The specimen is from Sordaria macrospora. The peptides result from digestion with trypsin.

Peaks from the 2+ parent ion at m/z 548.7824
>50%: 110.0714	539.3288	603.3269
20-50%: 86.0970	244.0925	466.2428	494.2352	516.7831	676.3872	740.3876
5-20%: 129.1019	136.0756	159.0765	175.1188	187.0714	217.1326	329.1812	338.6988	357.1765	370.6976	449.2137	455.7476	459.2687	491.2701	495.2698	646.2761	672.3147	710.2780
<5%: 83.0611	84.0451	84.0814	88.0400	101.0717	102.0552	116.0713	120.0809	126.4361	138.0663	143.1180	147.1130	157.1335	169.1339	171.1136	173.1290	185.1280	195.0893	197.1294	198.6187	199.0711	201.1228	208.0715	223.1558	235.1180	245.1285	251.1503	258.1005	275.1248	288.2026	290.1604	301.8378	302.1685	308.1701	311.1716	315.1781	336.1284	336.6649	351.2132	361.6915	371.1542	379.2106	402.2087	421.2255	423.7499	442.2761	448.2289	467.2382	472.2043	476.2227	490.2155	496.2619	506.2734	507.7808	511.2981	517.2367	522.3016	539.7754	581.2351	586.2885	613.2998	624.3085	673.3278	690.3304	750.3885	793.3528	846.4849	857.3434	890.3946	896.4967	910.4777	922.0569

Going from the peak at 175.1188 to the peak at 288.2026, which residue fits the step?
The two peaks differ by 113.0838; this matches leucine or isoleucine (L/I), residue mass 113.0841.

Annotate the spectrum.
* 175.1188 = y1
* 288.2026 = y2
* 506.2734 = y4
* 603.3269 = y5
* 302.1685 = y5++
* 740.3876 = y6
* 370.6976 = y6++
* 455.7476 = y8++
* 491.2701 = y9++
* 187.0714 = b2
* 244.0925 = b3
* 357.1765 = b4
* 494.2352 = b5
* 442.2761 = y4-CH4SO
* 539.3288 = y5-CH4SO
* 676.3872 = y6-CH4SO
* 338.6988 = y6-CH4SO++
* 423.7499 = y8-CH4SO++
* 459.2687 = y9-CH4SO++
* 476.2227 = b5-H2O
* 88.0400 = a1
* 159.0765 = a2
* 329.1812 = a4
* 466.2428 = a5
* 516.7831 = precursor-CH4SO++
* 539.7754 = precursor-H2O++
* 143.1180 = internal GL-CO
* 171.1136 = internal GL
* 223.1558 = internal LH-CO
* 235.1180 = internal HP
* 251.1503 = internal LH
* 308.1701 = internal GLH
* 379.2106 = internal AGLH
* 86.0970 = imm. L/I
* 110.0714 = imm. H

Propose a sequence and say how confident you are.
DAGLHPAM(ox)LR (99%)

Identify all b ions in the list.
b2, b3, b4 and b5.

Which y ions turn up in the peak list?
y1, y2, y4, y5, y6, y8 and y9.